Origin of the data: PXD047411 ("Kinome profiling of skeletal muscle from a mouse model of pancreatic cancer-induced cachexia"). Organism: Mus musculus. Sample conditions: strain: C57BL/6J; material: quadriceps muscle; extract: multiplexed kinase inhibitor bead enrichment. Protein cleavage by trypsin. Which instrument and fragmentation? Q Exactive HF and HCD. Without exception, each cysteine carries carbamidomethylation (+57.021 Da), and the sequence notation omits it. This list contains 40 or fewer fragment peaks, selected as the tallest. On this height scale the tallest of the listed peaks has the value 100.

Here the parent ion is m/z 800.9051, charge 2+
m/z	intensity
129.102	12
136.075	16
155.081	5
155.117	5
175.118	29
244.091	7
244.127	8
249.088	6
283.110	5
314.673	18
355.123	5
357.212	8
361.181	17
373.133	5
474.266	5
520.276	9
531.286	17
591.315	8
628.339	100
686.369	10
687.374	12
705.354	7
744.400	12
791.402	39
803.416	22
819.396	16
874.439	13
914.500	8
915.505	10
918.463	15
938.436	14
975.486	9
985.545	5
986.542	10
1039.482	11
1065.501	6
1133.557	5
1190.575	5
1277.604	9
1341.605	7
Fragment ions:
  175.118 y1
  687.374 y7
  744.400 y8
  520.276 y12-NH3++
  914.500 y10
  1065.501 b12-NH3
  985.545 y11
Potential peptides:
* VMAENAAGIGPASGISR | good, 85%
PTMs: none; Elemental formula: C66H113N21O23S; Error: -5.1 ppm; Share of listed intensity explained: 15%; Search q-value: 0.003; Organism: Mus musculus; Measured neutral mass: 1599.796 Da; Order taken from the database: V1-A6, G8-I9, P11-S16